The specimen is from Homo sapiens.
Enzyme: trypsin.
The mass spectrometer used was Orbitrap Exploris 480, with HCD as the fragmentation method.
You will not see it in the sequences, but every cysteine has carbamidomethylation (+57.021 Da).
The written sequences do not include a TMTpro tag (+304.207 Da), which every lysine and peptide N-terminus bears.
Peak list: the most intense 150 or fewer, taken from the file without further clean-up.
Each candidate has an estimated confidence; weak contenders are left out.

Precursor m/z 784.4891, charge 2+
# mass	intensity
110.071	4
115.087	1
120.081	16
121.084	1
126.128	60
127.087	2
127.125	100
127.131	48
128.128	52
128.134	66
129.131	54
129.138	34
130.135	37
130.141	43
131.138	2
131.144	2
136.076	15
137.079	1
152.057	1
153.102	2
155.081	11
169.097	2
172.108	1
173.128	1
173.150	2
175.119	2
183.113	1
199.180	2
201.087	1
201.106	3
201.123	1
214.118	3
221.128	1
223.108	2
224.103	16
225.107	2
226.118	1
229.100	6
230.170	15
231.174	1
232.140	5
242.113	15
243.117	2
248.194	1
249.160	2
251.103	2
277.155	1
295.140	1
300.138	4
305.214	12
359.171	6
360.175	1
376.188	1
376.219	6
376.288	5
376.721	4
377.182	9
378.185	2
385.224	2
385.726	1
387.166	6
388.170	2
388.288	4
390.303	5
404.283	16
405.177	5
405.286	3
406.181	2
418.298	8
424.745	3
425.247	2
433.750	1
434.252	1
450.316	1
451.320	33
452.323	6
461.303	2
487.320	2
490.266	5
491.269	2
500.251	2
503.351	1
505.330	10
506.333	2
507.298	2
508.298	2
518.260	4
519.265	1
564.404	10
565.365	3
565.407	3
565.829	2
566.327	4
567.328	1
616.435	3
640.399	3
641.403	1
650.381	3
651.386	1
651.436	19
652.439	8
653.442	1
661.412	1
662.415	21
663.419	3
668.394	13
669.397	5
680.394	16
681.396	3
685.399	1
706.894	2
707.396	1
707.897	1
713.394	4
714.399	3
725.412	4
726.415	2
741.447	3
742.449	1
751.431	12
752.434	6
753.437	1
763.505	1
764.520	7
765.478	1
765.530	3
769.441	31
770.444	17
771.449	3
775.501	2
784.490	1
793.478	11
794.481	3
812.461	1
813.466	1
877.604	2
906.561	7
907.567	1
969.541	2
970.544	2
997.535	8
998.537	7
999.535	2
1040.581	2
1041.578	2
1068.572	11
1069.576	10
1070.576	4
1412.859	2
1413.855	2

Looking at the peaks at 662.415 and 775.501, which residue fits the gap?
It works out to 113.086, which fits leucine or isoleucine (L/I) (residue mass 113.084).

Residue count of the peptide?
8 amino acid residues.

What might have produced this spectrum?
#1 IFDLLPNK	almost certain

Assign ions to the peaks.
immonium F at 120.081, immonium F isotope at 121.084, reporter at 126.128, reporter at 127.125, reporter at 127.131, reporter at 128.128, reporter at 128.134, reporter at 129.131, reporter at 129.138, reporter at 130.135, reporter at 130.141, reporter at 131.138, reporter at 131.144, whole tag at 305.214, int FDL at 376.188, a1 at 390.303, b1 at 418.298, y1 at 451.320, y1 isotope at 452.323, b2 at 565.365, y3 at 662.415, y3 isotope at 663.419, b3 at 680.394, b3 isotope at 681.396, a4 at 765.478, y4 at 775.501, precursor^2 at 784.490, b4 at 793.478, b4 isotope at 794.481, b5 at 906.561, b5 isotope at 907.567
Looks chimeric with: VTYTPMAPGSYLISIK (3+), giving b2 at 505.330, y2 at 564.404, y3 at 651.436, b3 at 668.394, y4 at 764.520, b4 at 769.441, y5 at 877.604, b6 at 997.535, b7 at 1068.572